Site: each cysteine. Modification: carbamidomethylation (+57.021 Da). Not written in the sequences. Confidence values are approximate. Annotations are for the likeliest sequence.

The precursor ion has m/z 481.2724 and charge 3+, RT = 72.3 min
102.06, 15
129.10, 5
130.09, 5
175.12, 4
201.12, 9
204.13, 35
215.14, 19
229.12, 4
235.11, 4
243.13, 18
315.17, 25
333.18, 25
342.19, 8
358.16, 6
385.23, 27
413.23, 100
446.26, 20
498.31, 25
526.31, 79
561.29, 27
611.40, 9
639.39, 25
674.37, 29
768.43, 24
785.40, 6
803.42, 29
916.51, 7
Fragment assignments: 102.06 -> Imm-E, 129.10 -> y1-H2O, 130.09 -> y1-NH3, 204.13 -> y2, 215.14 -> internal-LE-CO, 243.13 -> internal-LE, 315.17 -> y3-H2O, 333.18 -> y3, 342.19 -> b3, 385.23 -> a4, 413.23 -> b4, 446.26 -> y4, 498.31 -> a5, 526.31 -> b5, 561.29 -> y5, 611.40 -> a6, 639.39 -> b6, 674.37 -> y6, 768.43 -> b7, 785.40 -> y7-H2O, 803.42 -> y7, 916.51 -> y8
Assignment: RANALLELDIEGK
Chance of being right: 0.99
Modified residues: none; Precursor mass error: +1.2 ppm; Share of listed intensity explained: 95%; Backbone bonds with an ion: 9 of 12; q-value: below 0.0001; Measured neutral mass: 1440.795 Da; Order taken from the database: R1-N3, G12-K13

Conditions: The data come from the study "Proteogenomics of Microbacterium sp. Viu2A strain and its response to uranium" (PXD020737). Sampled organism(s): Microbacterium sp. Experimental condition: strain: Viu2A. Protein digestion was performed with trypsin. Recorded on Q Exactive HF.